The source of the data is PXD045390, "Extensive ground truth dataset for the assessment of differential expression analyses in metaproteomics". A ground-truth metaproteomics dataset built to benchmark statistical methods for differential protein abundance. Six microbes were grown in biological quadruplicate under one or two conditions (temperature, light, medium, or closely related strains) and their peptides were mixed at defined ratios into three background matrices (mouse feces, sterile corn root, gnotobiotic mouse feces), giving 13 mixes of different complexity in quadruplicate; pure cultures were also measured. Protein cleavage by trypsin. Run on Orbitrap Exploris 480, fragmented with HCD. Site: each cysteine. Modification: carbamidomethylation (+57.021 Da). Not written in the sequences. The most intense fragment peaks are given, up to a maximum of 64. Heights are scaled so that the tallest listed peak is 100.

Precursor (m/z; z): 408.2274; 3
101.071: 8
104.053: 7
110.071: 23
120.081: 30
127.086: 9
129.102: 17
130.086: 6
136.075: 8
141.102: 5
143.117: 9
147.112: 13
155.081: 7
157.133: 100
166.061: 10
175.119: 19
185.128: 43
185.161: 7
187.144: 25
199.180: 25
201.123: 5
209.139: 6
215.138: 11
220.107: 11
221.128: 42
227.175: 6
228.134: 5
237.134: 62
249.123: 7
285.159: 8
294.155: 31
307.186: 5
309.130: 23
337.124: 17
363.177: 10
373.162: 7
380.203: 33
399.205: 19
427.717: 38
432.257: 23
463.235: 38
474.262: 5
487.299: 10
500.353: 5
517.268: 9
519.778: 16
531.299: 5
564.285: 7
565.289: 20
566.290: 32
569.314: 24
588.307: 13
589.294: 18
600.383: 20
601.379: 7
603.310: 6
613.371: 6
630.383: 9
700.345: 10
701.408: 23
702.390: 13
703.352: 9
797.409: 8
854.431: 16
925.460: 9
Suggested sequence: AIIAGPMHGSLR
Certainty: 99%
PTMs: none | Chemical formula: C53H91N17O14S | Calculated mass: 1221.6652 Da | Precursor error: -4.0 ppm | Share of listed intensity explained: 37% | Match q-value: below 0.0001 | Measured neutral mass: 1221.660 Da
Fragment ions:
104.05: imm M
110.07: imm H
157.13: a2
175.12: y1
185.13: b2
285.16: y5^2
399.21: y7^2
427.72: y8^2
432.26: y4
463.24: y9^2
519.78: y10^2
569.31: y5
700.35: y6
797.41: y7
854.43: y8
925.46: y9